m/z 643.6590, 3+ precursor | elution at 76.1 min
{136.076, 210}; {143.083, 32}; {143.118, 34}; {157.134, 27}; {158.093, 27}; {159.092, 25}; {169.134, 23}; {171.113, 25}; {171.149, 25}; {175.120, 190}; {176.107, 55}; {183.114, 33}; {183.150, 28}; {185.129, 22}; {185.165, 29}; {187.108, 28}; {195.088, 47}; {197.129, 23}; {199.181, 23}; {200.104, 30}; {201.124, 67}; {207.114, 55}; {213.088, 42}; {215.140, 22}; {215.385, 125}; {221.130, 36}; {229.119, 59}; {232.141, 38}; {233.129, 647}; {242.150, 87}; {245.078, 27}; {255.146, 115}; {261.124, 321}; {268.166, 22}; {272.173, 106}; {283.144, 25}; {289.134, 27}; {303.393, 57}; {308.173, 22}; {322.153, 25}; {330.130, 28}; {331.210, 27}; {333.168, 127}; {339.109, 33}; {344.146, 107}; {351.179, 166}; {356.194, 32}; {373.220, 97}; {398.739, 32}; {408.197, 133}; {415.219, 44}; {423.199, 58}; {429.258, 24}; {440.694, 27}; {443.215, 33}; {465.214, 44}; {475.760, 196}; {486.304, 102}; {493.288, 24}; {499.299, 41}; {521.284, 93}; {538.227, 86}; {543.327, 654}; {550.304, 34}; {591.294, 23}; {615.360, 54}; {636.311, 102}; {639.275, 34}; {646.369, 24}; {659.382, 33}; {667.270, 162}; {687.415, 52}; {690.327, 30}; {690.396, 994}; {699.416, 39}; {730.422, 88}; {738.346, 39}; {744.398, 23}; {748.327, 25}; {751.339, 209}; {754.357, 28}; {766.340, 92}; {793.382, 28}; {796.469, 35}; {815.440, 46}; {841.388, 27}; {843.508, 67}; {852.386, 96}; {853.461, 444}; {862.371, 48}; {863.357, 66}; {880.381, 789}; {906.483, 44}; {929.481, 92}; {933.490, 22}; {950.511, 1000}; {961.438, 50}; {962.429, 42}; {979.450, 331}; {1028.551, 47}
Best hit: NVHGLDDEVPYFGITPR (99%)
Mods: none | Elemental formula: C87H129N23O27 | Theoretical neutral mass: 1927.9428 Da | Matched intensity: 77% | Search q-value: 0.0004 | Measured neutral mass: 1927.955 Da | Residues whose order the peaks leave open: N1-H3
Peak identities: 136.08 is immonium Y, 143.12 is GL-CO internal, 158.09 is y1-NH3+, 169.13 is VP-CO internal, 171.11 is GL internal, 175.12 is y1+, 195.09 is HG internal, 197.13 is VP internal, 201.12 is LD-CO internal, 215.14 is IT internal, 229.12 is LD internal, 233.13 is PY-CO internal, 245.08 is DE internal, 255.15 is y2-NH3+, 261.12 is PY internal, 272.17 is y2+, 308.17 is HGL internal, 333.17 is b3-H2O+, 344.15 is LDD internal, 351.18 is b3+, 356.19 is y3-NH3+, 373.22 is y3+, 408.20 is b4+, 423.20 is HGLD internal, 440.69 is b8++, 465.21 is PYFG internal, 475.76 is y8++, 486.30 is y4+, 493.29 is a5+, 521.28 is b5+, 543.33 is y5+, 636.31 is b6+, 690.40 is y6+, 751.34 is b7+, 852.39 is a8+, 853.46 is y7+, 862.37 is b8-H2O+, 863.36 is b8-NH3+, 880.38 is b8+, 933.49 is y8-NH3+, 950.51 is y8+, 961.44 is b9-H2O+, 962.43 is b9-NH3+, 979.45 is b9+

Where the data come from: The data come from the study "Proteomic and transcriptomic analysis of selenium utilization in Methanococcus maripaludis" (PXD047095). In terms of species, the sample is from Methanococcus maripaludis. Sample details: strain: JJ (DSM 2067); genome: CP026606; material: cells; medium: McSe medium. Digestion of the proteins employed trypsin. Instrument and fragmentation method: Q Exactive, HCD.